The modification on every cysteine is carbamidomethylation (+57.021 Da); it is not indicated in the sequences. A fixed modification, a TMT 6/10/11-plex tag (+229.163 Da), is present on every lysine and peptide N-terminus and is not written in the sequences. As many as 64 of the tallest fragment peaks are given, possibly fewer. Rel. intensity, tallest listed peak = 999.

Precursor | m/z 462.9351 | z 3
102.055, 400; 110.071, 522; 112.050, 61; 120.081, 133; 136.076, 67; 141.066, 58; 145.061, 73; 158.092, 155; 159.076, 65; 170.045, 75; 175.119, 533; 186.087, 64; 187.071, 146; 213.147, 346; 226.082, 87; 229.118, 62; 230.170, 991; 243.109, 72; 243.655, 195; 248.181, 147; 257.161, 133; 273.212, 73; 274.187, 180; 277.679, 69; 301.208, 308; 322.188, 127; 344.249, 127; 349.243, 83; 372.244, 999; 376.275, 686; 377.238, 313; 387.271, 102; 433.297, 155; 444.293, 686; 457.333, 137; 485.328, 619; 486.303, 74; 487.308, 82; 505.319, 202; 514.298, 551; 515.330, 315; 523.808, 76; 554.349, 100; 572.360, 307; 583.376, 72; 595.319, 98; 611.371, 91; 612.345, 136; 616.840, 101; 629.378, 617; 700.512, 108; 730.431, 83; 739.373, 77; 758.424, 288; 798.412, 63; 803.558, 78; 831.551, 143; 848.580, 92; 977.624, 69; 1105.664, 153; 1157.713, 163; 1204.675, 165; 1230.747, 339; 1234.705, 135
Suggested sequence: AAISGENAGLVR - 99%
Elemental formula: C56[13C]4H104N17[15N]O19
Calculated mass: 1385.7830 Da
Error: +0.4 ppm
Cleavages seen: 11 of 11
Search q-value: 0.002
Observed mass: 1385.783 Da
Labelled peaks:
ion	m/z
b2+	372.244
whole tag	230.170
y4+	444.293
b3+	485.328
b5+	629.378
y1+	175.119
imm(E)	102.055
y5+	515.330
b1+	301.208
b4+	572.360
b6+	758.424
y2+	274.187
y1-NH3+	158.092
internal GE	187.071
a3+	457.333
y6-NH3+	612.345
y2-NH3+	257.161
a2+	344.249
y3+	387.271
b4-H2O+	554.349
b5-H2O+	611.371
a6+	730.431
internal SG	145.061
a1+	273.212
internal NAG	243.109
internal GE-CO	159.076
internal NA	186.087
y8-NH3+	798.412

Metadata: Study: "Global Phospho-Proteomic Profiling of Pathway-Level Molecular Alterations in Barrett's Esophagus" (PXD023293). In terms of species, the sample is from Homo sapiens. Sample conditions: material: esophageal biopsy; multiplexed: Barrett's esophagus, paired adjacent normal and non-Barrett's control biopsies. Cleavage enzyme: trypsin. Note that the instrument was Q Exactive HF-X. Processing: isotope clusters collapsed and converted to charge 1; other peaks left as measured.